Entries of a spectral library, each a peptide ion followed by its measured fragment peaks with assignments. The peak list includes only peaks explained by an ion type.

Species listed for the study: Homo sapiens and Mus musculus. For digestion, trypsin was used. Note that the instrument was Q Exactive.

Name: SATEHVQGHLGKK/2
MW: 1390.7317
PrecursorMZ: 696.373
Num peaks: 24
110.072 37 imm(H)
129.102 100 y1-H2O
130.086 20 y1-NH3
131.082 26 a2
147.113 23 y1
159.077 19 b2
186.125 25 int. GK
242.114 15 b3-H2O
332.230 41 y3
445.313 19 y4
498.231 36 a5
502.299 34 y9^2+
526.225 42 b5
566.812 27 y10^2+
617.342 24 y11^2+
623.316 25 b12^2+
625.293 40 b6
639.398 22 y6
687.365 61 parent-H2O^2+
767.450 50 y7
810.375 24 b8
866.519 50 y8
1003.566 31 y9
1060.513 23 b10
Estimated confidence: 0.99

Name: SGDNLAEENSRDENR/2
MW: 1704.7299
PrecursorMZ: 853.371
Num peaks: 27
175.119 30 y1
289.162 62 y2
357.100 7 b4-NH3
374.127 14 b4
418.205 50 y3
445.704 12 y7^2+
459.218 7 a5
470.184 11 b5-NH3
487.212 11 b5
510.225 16 y8^2+
515.220 6 y4-H2O
533.229 6 y4
541.222 9 b6-NH3
715.315 13 y12-NH3^2+
723.832 97 y12^2+
724.333 100 y12^2+ M+1
844.352 24 parent-H2O^2+
844.851 58 parent-NH3^2+
1002.412 13 y8-NH3
1131.473 9 y9-NH3
1132.471 12 y9-NH3 M+1
1202.507 23 y10-NH3
1288.557 24 b12
1289.549 24 b12 M+1
1417.562 16 b13
1418.569 19 b13 M+1
1531.621 10 b14
Estimated confidence: 0.99